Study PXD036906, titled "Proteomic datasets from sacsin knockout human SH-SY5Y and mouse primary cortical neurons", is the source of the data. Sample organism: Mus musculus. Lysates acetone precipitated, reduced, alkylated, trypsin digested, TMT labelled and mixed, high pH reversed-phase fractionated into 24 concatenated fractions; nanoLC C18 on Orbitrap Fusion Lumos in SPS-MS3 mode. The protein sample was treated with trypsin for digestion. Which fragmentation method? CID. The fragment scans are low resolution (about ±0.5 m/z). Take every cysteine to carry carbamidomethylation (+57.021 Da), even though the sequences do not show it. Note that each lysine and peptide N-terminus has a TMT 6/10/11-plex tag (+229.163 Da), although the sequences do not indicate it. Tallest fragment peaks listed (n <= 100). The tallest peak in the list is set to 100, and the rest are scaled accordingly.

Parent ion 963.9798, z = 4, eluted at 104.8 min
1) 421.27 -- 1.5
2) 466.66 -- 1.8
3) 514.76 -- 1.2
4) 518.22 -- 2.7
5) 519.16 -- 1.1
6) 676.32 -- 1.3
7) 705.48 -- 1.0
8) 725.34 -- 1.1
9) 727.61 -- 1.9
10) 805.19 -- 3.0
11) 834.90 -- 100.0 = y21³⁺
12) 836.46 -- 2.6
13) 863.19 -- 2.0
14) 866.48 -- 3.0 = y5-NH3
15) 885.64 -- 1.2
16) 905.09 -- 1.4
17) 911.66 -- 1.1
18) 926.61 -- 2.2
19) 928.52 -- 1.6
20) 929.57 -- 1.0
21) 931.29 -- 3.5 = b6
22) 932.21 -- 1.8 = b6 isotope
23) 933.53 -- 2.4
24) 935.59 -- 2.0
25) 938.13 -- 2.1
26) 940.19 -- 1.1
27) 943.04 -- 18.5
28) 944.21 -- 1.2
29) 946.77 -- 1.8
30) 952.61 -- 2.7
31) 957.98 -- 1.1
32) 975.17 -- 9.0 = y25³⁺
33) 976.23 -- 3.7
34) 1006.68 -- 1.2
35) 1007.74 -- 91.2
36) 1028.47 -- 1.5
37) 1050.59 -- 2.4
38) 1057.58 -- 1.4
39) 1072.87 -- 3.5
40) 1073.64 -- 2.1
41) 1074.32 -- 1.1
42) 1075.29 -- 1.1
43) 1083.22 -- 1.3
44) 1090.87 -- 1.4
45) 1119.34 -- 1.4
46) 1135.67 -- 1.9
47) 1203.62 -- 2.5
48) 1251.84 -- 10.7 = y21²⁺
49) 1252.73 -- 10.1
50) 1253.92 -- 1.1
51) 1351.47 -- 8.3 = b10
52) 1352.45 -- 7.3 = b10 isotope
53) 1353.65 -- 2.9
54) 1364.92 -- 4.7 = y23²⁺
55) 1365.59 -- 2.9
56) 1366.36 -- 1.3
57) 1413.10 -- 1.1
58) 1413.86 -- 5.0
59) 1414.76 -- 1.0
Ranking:
* SQMEEPPPPEPPAGPSEAEEQLQGEVEQLHK | 0.90
Elemental formula: C161[13C]8H264N40[15N]2O58S | Calculated mass: 3851.8929 Da | Error: -0.7 ppm | Matched intensity: 42% | Protein's organism: Mus musculus | Stretches of unproven order: S1-P6, P9-E10, P11-K31